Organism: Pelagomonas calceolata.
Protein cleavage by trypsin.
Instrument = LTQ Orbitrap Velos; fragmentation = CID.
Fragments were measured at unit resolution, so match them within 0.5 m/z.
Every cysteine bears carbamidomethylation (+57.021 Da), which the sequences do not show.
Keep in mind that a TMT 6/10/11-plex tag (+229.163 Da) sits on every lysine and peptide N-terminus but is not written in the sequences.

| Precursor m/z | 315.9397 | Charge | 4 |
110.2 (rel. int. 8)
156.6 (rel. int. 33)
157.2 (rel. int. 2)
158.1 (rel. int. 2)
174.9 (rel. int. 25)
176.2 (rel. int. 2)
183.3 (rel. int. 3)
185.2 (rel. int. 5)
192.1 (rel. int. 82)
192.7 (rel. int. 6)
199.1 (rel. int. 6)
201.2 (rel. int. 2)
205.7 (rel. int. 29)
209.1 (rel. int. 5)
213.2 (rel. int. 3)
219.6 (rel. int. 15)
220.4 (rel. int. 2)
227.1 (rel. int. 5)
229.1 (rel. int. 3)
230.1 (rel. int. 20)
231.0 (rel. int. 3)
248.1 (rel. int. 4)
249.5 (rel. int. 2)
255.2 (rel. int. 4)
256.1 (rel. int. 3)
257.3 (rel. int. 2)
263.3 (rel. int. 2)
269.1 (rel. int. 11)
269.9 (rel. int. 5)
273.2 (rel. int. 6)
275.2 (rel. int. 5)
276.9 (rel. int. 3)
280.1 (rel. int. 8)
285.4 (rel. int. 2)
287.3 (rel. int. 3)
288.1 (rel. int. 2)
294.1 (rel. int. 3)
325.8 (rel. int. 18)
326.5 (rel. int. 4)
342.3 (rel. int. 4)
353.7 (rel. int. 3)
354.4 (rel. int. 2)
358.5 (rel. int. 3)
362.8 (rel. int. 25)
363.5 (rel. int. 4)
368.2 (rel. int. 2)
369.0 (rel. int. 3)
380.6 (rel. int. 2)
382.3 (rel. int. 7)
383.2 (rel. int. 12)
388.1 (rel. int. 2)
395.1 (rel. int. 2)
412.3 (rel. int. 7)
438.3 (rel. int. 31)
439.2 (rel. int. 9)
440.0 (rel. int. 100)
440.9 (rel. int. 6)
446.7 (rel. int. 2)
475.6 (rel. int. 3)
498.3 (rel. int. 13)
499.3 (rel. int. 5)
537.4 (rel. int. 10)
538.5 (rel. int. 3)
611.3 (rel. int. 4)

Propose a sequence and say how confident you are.
AHVLLDAHR - near certain

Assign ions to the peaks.
156.6 -> y2^2, 192.1 -> y3^2, 219.6 -> b2^2, 269.1 -> b3^2, 273.2 -> a1, 325.8 -> b4^2, 362.8 -> y6^2, 382.3 -> b5^2, 383.2 -> y3, 412.3 -> y7^2, 438.3 -> b2, 439.2 -> b2 M+1, 440.0 -> b6^2, 498.3 -> y4, 499.3 -> y4 M+1, 537.4 -> b3, 538.5 -> b3 M+1, 611.3 -> y5